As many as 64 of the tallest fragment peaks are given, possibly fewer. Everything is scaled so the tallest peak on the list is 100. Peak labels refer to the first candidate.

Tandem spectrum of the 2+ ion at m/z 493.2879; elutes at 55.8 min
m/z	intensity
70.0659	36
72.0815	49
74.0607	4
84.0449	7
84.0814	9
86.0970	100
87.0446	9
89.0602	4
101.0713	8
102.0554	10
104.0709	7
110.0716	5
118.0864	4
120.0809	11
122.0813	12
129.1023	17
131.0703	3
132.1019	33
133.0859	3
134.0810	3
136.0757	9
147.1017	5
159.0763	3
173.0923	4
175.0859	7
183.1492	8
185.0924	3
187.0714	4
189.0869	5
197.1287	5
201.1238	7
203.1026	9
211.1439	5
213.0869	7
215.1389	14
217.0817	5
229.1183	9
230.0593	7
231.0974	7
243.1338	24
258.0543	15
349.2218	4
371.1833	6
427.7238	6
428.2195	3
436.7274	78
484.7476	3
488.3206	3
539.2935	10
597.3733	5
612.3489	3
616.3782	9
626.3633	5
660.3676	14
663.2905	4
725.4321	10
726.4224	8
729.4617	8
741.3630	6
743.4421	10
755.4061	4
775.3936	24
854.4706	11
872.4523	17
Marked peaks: 132.10 is y1 | 743.44 is y6 | 243.13 is b2 | 626.36 is b5 | 725.43 is b6 | 854.47 is b7 | 597.37 is y5-H2O | 215.14 is a2 | 72.08 is imm V | 84.04 is imm E-H2O | 86.10 is imm L/I | 101.07 is imm Q | 102.06 is imm E
Interpretation: LEQRVVEL
Confidence: leaning

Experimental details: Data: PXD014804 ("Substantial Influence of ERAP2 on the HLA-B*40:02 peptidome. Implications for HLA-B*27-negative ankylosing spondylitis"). Material from Homo sapiens was analysed. Sample details: strain: HMy2.C1R transfected with HLA-B*40:02; material: B lymphoblastoid cells; extract: HLA class I-bound peptides (W6/32 immunoaffinity, acid elution). Enzyme field: none; sample not digested. Instrument = Q Exactive; fragmentation = HCD.